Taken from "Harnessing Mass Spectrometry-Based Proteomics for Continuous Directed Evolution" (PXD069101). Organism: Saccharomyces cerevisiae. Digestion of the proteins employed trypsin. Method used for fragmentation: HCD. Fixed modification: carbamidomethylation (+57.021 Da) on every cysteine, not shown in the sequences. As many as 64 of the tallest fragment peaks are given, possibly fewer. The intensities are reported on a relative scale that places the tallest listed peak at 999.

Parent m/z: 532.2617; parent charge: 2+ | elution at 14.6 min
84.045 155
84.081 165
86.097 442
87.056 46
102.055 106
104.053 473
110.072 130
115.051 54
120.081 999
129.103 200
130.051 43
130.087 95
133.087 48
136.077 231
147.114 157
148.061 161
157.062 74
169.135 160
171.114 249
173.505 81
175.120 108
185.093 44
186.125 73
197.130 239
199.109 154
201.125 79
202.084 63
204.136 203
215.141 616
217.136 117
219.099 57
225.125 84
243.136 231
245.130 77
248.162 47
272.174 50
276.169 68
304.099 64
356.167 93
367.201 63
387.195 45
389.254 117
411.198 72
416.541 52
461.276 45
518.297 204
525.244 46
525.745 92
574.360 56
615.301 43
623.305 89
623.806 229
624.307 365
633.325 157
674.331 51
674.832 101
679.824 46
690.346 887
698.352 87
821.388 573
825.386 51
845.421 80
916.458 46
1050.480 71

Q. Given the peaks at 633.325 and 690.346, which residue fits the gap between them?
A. A gap of 57.021 fits glycine (G), residue mass 57.021.

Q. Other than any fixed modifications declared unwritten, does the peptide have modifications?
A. No.

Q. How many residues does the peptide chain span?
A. It contains 9 residues.

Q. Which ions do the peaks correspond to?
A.
175.120	y1
276.169	y2
389.254	y3
518.297	y4
633.325	y5
690.346	y6
821.388	y7
411.198	y7^2
243.136	b2
916.458	y8-H2O
225.125	b2-H2O
356.167	b3-H2O
102.055	a1
215.141	a2
304.099	MGD internal
84.045	E-H2O immonium
86.097	L/I immonium
104.053	M immonium

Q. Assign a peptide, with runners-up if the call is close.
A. ELMGDELTR, 0.99

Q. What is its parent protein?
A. 26S proteasome regulatory subunit RPN6 (RPN6, Q12377), residues 324 to 332.

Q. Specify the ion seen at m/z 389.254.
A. At m/z 389.254 the ion is y3, which denotes the last 3 residues (LTR), charge 1+.

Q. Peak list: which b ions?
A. b2.

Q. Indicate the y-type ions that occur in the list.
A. y1, y2, y3, y4, y5, y6 and y7.